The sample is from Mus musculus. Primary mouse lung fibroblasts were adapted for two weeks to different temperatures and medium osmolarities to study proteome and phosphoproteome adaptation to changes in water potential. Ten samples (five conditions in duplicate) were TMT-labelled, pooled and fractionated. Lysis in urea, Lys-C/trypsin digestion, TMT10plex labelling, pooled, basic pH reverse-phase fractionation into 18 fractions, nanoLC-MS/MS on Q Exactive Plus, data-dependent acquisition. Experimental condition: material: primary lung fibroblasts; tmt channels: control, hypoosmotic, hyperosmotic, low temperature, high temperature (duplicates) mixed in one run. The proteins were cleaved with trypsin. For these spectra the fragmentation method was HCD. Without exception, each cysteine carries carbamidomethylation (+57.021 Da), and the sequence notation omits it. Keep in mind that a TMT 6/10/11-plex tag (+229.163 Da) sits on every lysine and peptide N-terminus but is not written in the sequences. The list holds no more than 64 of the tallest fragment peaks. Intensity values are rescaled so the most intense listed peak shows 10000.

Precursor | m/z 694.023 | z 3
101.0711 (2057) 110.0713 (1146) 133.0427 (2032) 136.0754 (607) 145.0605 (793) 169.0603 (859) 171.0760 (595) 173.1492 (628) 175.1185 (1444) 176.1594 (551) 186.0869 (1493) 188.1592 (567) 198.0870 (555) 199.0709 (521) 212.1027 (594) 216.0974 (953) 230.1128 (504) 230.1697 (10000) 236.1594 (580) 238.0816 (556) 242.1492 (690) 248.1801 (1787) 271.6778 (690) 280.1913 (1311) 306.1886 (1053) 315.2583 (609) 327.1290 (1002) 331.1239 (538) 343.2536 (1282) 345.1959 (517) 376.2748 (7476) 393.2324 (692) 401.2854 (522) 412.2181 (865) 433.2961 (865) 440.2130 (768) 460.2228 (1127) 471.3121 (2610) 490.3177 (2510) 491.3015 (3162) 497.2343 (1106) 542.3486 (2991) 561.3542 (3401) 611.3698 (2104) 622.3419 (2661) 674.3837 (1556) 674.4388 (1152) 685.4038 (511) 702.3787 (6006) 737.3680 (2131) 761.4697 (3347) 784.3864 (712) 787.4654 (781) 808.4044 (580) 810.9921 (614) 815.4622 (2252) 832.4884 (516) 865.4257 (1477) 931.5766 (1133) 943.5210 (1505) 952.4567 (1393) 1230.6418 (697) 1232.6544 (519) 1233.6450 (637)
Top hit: LQACLQGQSGADMDK (confidence 0.99)
Mods: only the fixed ones | Formula: C80[13C]8H148N22[15N]2O29S2 | Theoretical neutral mass: 2079.0495 Da | Intensity explained: 56% | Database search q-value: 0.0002 | Protein's organism: Mus musculus
Peak identities:
101.0711 (2057)(Imm-Q) 110.0713 (1146)(n/a) 133.0427 (2032)(Imm-C(cam)) 136.0754 (607)(n/a) 145.0605 (793)(n/a) 169.0603 (859)(n/a) 171.0760 (595)(n/a) 173.1492 (628)(n/a) 175.1185 (1444)(n/a) 176.1594 (551)(n/a) 186.0869 (1493)(n/a) 188.1592 (567)(n/a) 198.0870 (555)(SGA-H2O internal) 199.0709 (521)(n/a) 212.1027 (594)(n/a) 216.0974 (953)(SGA internal) 230.1128 (504)(n/a) 230.1697 (10000)(tag ion) 236.1594 (580)(n/a) 238.0816 (556)(n/a) 242.1492 (690)(n/a) 248.1801 (1787)(n/a) 271.6778 (690)(n/a) 280.1913 (1311)(n/a) 306.1886 (1053)(n/a) 315.2583 (609)(a1) 327.1290 (1002)(n/a) 331.1239 (538)(SGAD internal) 343.2536 (1282)(b1) 345.1959 (517)(n/a) 376.2748 (7476)(y1) 393.2324 (692)(n/a) 401.2854 (522)(n/a) 412.2181 (865)(n/a) 433.2961 (865)(n/a) 440.2130 (768)(n/a) 460.2228 (1127)(n/a) 471.3121 (2610)(b2) 490.3177 (2510)(n/a) 491.3015 (3162)(y2) 497.2343 (1106)(n/a) 542.3486 (2991)(b3) 561.3542 (3401)(n/a) 611.3698 (2104)(n/a) 622.3419 (2661)(y3) 674.3837 (1556)(a4) 674.4388 (1152)(n/a) 685.4038 (511)(n/a) 702.3787 (6006)(b4) 737.3680 (2131)(y4) 761.4697 (3347)(n/a) 784.3864 (712)(n/a) 787.4654 (781)(a5) 808.4044 (580)(y5) 810.9921 (614)(n/a) 815.4622 (2252)(b5) 832.4884 (516)(n/a) 865.4257 (1477)(y6) 931.5766 (1133)(n/a) 943.5210 (1505)(b6) 952.4567 (1393)(y7) 1230.6418 (697)(n/a) 1232.6544 (519)(n/a) 1233.6450 (637)(n/a)